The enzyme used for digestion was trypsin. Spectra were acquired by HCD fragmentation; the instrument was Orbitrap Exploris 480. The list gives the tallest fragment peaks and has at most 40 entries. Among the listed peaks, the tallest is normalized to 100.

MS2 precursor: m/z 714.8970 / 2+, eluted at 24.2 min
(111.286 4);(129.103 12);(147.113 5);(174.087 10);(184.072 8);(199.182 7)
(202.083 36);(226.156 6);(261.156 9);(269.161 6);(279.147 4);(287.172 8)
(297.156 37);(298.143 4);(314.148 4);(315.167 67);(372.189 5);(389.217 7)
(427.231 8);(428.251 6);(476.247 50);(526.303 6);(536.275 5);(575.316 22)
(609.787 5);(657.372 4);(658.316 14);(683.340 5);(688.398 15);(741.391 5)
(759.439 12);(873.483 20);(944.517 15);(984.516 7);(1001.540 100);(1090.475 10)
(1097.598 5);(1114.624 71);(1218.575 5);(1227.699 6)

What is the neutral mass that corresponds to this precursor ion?
(m/z − 1.00728) × 2 = 1427.779 Da.

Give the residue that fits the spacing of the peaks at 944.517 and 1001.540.
That is a gap of 57.023, so it matches glycine (G) (residue mass 57.021).

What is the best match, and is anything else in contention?
1) NSIIGANALVSQNK (99%)

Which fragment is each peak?
129.103 = y1-H2O; 147.113 = y1; 174.087 = a2; 184.072 = b2-H2O; 202.083 = b2; 261.156 = y2; 287.172 = a3; 297.156 = b3-H2O; 298.143 = b3-NH3; 314.148 = int(GANA); 315.167 = b3; 372.189 = y3-NH3; 389.217 = y3; 428.251 = b4; 476.247 = y4; 575.316 = y5; 688.398 = y6; 741.391 = b8; 759.439 = y7; 873.483 = y8; 944.517 = y9; 984.516 = y10-NH3; 1001.540 = y10; 1097.598 = y11-NH3; 1114.624 = y11; 1227.699 = y12
Probably mixed in: LPKYEDFPYEK, charge 2, m/z 714.86; its peaks: 536.275 = y4; 683.340 = y5; 1090.475 = y8; 1218.575 = y9